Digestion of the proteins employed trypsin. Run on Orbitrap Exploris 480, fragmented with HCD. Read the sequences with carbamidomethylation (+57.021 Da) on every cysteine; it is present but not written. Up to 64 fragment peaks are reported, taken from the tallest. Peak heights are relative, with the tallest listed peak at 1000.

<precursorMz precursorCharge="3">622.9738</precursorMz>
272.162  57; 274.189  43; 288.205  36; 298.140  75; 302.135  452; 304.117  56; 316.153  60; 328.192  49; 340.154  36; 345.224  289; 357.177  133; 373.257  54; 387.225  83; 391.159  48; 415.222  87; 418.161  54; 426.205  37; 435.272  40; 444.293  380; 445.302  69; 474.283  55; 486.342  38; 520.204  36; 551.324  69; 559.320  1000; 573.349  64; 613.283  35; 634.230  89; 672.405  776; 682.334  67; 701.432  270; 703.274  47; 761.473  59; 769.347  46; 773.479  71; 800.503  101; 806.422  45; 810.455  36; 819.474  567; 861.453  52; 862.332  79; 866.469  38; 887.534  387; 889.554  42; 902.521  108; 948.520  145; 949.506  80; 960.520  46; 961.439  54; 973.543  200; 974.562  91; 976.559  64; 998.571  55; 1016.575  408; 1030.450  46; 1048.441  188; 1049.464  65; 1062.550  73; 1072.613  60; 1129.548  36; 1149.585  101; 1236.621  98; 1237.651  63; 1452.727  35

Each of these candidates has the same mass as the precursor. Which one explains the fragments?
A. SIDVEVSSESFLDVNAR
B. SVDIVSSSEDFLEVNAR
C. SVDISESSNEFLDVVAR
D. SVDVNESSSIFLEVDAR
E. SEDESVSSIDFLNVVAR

Candidate C. For the b and y ions, the match counts are 2 for A, 2 for B, 12 for C, 1 for D and 2 for E.

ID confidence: very high, 99%
Fragment matches: 298.140 is internal-DIS-H2O; 302.135 is b3; 304.117 is internal-SES; 316.153 is internal-DIS; 345.224 is y3; 387.225 is a4; 391.159 is internal-NEF; 415.222 is b4; 444.293 is y4; 559.320 is y5; 613.283 is b6-H2O; 672.405 is y6; 819.474 is y7; 948.520 is y8; 1048.441 is b10; 1062.550 is y9; 1149.585 is y10; 1236.621 is y11
Likely also present: TAVAESLVWLR [z=2] - 272.162 is b3; 288.205 is y2; 474.283 is y3; 573.349 is y4; 973.543 is y8; 1072.613 is y9